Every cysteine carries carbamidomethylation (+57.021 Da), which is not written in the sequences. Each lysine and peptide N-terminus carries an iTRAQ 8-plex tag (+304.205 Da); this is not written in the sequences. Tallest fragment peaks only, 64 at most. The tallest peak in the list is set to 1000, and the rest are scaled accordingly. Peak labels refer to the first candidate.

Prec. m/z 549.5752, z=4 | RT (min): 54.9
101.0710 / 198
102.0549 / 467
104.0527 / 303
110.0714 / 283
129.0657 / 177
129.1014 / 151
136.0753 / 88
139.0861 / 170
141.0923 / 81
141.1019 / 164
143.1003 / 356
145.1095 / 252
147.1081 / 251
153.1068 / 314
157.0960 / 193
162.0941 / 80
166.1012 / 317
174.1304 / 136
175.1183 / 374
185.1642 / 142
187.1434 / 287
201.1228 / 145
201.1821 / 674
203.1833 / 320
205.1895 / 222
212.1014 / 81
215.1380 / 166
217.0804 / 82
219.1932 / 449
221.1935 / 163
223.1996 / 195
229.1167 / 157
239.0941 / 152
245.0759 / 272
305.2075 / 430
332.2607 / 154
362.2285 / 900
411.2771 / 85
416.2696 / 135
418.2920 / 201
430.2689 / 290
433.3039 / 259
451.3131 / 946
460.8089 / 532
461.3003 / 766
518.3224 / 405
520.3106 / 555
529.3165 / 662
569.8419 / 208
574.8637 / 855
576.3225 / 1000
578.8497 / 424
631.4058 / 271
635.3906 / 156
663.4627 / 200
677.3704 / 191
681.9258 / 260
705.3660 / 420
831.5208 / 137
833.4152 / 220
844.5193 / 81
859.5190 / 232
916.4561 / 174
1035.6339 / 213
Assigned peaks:
m/z 175.1183: y1 +R
m/z 411.2771: y4++ +LTK
m/z 460.8089: y5++ +V
m/z 1035.6339: y6 +D
m/z 518.3224: y6++
m/z 574.8637: y7++ +I
m/z 631.4058: y8++ +I
m/z 681.9258: y9++ +T
m/z 362.2285: b1 +G
m/z 461.3003: b2 +V
m/z 576.3225: b3 +D
m/z 705.3660: b4 +E
m/z 833.4152: b5 +Q
m/z 916.4561: b6-H2O
m/z 433.3039: a2
m/z 677.3704: a4
m/z 101.0710: Q immonium
m/z 102.0549: E immonium
m/z 305.2075: cleaved tag
Call: GVDEQTIIDVLTKR
Reliability: 0.99
Could also be: -
Modified residues: only the fixed ones
Chemical formula: C82[13C]14H167N25[15N]2O30
Cleavages seen: 11 of 13
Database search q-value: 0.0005
Protein match: Annexin (A0A9E8JZ64)
Species: Ctenopharyngodon idella

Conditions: Enzyme used for proteolysis: trypsin. Source instrument: Q Exactive.